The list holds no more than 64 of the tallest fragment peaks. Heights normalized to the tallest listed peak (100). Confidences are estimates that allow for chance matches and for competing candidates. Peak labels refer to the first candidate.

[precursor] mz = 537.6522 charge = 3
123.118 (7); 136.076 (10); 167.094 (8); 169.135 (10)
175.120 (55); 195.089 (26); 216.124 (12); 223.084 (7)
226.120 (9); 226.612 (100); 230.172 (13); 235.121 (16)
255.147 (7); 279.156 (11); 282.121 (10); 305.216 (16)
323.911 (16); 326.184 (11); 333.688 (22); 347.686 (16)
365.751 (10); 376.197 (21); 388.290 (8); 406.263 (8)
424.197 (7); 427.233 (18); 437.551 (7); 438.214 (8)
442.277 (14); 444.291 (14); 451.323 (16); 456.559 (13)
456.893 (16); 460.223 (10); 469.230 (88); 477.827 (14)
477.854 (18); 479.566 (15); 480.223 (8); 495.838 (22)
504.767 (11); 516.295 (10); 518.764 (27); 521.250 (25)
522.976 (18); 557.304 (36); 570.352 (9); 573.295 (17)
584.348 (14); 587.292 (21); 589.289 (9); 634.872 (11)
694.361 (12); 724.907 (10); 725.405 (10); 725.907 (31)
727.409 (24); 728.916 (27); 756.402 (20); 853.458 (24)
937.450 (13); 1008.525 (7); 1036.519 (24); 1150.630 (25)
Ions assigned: {"175.120": "y1", "305.216": "cleaved tag", "326.184": "y3-NH3", "427.233": "y8++", "584.348": "b8++", "634.872": "b9++", "756.402": "y7", "853.458": "y8", "1150.630": "y11"}
Interpretation: [TMTpro]-RPVTPPSQTPAR 0.99
Mods: a TMTpro tag on the N-terminus
Molecular formula: C64[13C]7H120N20[15N]2O20
Precursor mass error: +7.6 ppm
Explained intensity: 17%
Backbone bonds with an ion: 6 of 11
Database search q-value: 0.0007
Protein match: U5 small nuclear ribonucleoprotein TSSC4 (Tssc4, Q9JHE7)
Position in protein: 121-132
Organism: Mus musculus
Measured neutral mass: 1609.935 Da
Residues the ladder does not order: P2-T4, P6-Q8, P10-A11

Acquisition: The sample was obtained from Mus musculus. The sample: run type: fraction series; material: neocortex; fraction: basic pH fraction 54. Peptides were generated by digestion with trypsin. The measurements used Orbitrap Exploris 480 as the mass spectrometer and HCD for fragmentation.